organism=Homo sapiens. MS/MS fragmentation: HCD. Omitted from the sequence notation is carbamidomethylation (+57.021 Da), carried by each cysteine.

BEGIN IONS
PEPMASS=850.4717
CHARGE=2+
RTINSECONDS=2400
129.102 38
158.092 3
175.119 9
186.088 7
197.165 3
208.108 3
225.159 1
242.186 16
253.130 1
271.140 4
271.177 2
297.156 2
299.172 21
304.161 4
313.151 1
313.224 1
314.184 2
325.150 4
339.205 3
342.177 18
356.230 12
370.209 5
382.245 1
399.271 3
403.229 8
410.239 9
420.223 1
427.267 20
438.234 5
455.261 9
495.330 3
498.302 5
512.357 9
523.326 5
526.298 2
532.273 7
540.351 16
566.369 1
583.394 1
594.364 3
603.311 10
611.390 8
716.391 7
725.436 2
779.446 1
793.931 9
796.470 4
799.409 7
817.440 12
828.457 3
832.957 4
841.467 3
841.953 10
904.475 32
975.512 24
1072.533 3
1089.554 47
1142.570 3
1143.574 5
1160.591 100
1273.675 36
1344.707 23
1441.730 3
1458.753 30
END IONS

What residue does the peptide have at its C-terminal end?
Arginine [R].

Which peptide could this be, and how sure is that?
  IKNAIANASTLAEVER: high

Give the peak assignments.
175.119  y(1)
304.161  y(2)
403.229  y(3)
532.273  y(4)
603.311  y(5)
716.391  y(6)
817.440  y(7)
904.475  y(8)
975.512  y(9)
1089.554  y(10)
1160.591  y(11)
1273.675  y(12)
1344.707  y(13)
1458.753  y(14)
793.931  y(15)++
242.186  b(2)
356.230  b(3)
427.267  b(4)
540.351  b(5)
611.390  b(6)
725.436  b(7)
796.470  b(8)
158.092  y(1)-NH3
1072.533  y(10)-NH3
1143.574  y(11)-NH3
1441.730  y(14)-NH3
225.159  b(2)-NH3
339.205  b(3)-NH3
410.239  b(4)-NH3
523.326  b(5)-NH3
594.364  b(6)-NH3
779.446  b(8)-NH3
399.271  a(4)
512.357  a(5)
583.394  a(6)
841.467  precursor-H2O++
841.953  precursor-NH3++
186.088  NA internal
299.172  NAI internal
314.184  KNA internal
370.209  NAIA internal

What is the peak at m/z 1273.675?
The m/z 1273.675 peak is y(12), meaning the last 12 residues (IANASTLAEVER), charge 1+.

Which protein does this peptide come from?
U2 small nuclear ribonucleoprotein A' (SNRPA1, P09661), residues 204 to 219.